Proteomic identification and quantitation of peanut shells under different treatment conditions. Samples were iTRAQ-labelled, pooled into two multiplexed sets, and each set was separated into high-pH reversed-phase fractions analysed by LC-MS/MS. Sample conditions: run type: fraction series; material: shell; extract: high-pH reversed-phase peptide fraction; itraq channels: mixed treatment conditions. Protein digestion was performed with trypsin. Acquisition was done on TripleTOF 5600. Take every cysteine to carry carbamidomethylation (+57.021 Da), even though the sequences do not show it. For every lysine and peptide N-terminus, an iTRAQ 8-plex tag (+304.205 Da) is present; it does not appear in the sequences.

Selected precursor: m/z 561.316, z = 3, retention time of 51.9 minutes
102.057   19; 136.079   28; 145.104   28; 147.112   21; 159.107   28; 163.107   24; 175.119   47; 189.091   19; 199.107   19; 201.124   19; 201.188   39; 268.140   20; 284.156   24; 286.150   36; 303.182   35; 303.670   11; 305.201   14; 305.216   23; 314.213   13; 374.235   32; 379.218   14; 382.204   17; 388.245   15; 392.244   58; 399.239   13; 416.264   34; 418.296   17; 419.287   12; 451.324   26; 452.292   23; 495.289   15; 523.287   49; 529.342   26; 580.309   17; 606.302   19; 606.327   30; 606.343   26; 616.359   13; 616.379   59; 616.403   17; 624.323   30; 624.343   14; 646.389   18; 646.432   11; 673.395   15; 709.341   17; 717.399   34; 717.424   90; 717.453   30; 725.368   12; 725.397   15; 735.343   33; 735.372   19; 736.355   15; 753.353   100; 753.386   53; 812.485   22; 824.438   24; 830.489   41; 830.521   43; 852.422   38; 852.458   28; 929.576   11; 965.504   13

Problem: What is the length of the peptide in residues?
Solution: It contains 12 residues.

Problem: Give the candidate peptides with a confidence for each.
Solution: SMTEVITSILQR [confident, 99%]

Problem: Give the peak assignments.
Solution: {"y1": 175.119, "y2": 303.182, "y3": 416.264, "y4": 529.342, "y5": 616.379, "y6": 717.424, "y7": 830.521, "y8": 929.576, "b1": 392.244, "b2": 523.287, "b3": 624.323, "b4": 753.386, "b5": 852.458, "y2-17": 286.150, "y3-17": 399.239, "y7-18": 812.485, "b3-18": 606.327, "b4-18": 735.372, "a2": 495.289, "internal-SI": 201.124}

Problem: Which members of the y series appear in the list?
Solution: y1, y2, y3, y4, y5, y6, y7 and y8.

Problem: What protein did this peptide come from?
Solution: CBS domain-containing protein (Ahy_B08g089016, A0A444XWK4), residues 953 to 964 (shared; other genes: 1).

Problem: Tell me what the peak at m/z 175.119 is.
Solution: m/z 175.119 corresponds to y1, i.e. the last residue (R), charge 1+.

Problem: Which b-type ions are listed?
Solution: b1, b2, b3, b4 and b5.